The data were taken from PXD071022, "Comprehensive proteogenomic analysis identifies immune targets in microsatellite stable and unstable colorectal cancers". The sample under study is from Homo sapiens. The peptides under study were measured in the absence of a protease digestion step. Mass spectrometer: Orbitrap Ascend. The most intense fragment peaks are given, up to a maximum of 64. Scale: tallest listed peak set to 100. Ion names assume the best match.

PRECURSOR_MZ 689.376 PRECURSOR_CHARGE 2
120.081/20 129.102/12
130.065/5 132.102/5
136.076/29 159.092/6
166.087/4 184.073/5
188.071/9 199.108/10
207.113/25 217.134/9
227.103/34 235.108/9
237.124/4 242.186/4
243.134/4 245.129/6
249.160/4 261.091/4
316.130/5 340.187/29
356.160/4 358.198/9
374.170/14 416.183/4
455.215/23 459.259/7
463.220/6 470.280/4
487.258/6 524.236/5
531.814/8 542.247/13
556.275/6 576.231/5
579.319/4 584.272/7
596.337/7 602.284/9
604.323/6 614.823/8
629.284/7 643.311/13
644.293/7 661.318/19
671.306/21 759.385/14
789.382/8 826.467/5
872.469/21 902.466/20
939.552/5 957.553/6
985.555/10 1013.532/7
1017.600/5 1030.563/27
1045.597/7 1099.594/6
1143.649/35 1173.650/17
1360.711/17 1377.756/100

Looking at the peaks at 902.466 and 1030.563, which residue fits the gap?
Gap: 128.097 | Match: lysine (K) | Residue mass: 128.095

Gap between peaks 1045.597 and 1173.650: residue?
The distance between the peaks is 128.053, which fits the residue mass of glutamine (Q), 128.059.

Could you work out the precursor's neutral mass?
In daltons, 1376.737, from (m/z − 1.00728) × 2.

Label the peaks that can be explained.
- 136.076: immonium Y
- 159.092: immonium W
- 207.113: a2
- 235.108: b2
- 316.130: y2-NH3
- 459.259: b4-NH3
- 789.382: y5
- 902.466: y6
- 1013.532: y7-NH3
- 1017.600: a8
- 1030.563: y7
- 1045.597: b8
- 1143.649: y8
- 1173.650: b9
- 1377.756: precursor

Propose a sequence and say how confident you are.
AYLKLRNWQW [99%]
Apparently also in the isolation window: REMTQLILNEM (2+, m/z 689.35): b6 759.385, b7 872.469, b8 985.555, b9 1099.594